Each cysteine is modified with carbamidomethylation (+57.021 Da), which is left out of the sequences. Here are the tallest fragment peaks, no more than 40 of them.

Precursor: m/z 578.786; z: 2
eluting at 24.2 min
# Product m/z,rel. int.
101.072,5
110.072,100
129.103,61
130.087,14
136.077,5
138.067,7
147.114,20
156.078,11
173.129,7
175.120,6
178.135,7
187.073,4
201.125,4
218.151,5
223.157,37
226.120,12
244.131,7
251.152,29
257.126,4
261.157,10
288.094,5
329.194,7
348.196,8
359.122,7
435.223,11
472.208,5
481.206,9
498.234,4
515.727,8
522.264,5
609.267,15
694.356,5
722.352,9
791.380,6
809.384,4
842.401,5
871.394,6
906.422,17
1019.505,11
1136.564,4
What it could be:
#1 HLDDQLSSNK (0.99)
Modifications: none | Share of listed intensity explained: 76% | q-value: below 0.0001 | Protein match: GPI ethanolamine phosphate transferase 2 (GPI7, Q8TGB2) | Location: 198-207
Fragment ions: 147.114 (y1) | 261.157 (y2) | 435.223 (y4) | 906.422 (y8) | 1019.505 (y9) | 251.152 (b2) | 481.206 (b4) | 609.267 (b5) | 722.352 (b6) | 809.384 (b7) | 129.103 (y1-18) | 130.087 (y1-17) | 244.131 (y2-17) | 223.157 (a2) | 694.356 (a6) | 173.129 (int. LS-28) | 201.125 (int. LS) | 359.122 (int. DDQ) | 472.208 (int. LDDQ) | 101.072 (Imm-Q) | 110.072 (Imm-H)

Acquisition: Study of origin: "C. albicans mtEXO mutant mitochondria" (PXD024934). Sample species: Candida albicans. The protease used was trypsin. Instrument = LTQ Orbitrap Elite; fragmentation = HCD.